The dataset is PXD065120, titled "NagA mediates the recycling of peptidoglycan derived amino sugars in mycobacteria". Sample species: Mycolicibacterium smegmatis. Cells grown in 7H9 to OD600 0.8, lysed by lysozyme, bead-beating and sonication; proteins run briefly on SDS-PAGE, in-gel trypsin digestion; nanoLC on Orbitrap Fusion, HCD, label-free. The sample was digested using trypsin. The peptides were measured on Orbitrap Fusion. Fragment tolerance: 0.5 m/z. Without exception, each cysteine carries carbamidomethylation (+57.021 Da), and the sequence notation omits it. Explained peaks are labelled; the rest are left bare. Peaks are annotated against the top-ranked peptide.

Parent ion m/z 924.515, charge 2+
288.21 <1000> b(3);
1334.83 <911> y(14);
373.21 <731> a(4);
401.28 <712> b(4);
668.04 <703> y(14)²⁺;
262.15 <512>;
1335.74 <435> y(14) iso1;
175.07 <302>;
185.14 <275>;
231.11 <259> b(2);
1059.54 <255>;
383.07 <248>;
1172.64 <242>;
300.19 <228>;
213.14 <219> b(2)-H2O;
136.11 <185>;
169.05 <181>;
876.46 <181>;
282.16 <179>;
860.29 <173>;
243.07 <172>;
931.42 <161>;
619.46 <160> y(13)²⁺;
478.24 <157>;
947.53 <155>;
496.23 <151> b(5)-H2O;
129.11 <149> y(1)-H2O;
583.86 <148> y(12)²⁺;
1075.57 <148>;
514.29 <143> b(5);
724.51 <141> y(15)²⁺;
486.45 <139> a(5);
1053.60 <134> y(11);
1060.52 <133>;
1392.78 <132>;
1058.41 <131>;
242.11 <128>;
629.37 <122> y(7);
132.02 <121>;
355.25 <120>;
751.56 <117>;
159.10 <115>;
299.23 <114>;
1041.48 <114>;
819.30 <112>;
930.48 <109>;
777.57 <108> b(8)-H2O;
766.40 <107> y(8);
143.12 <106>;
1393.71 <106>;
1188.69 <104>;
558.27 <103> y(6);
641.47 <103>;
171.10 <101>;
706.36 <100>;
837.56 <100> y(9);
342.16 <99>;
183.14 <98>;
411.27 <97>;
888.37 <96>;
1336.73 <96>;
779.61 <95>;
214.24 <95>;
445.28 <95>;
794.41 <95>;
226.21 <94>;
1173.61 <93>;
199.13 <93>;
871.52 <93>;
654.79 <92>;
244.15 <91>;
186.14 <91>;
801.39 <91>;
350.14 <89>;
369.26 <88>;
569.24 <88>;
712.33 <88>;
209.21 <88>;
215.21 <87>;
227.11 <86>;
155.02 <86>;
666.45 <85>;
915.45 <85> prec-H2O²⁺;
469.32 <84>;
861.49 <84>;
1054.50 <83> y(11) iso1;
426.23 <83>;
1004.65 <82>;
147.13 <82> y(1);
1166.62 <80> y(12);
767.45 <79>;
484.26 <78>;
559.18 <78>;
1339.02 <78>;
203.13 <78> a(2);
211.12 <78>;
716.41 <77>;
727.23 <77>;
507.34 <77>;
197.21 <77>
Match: TEGIIPAIESAHAVAGALK, probability 0.99
PTMs: none
Protein: Tryptophan synthase beta chain (trpB, I7G1G4)
Species: Mycolicibacterium smegmatis
Residues the ladder does not order: T1-E2, E9-S10, V14-L18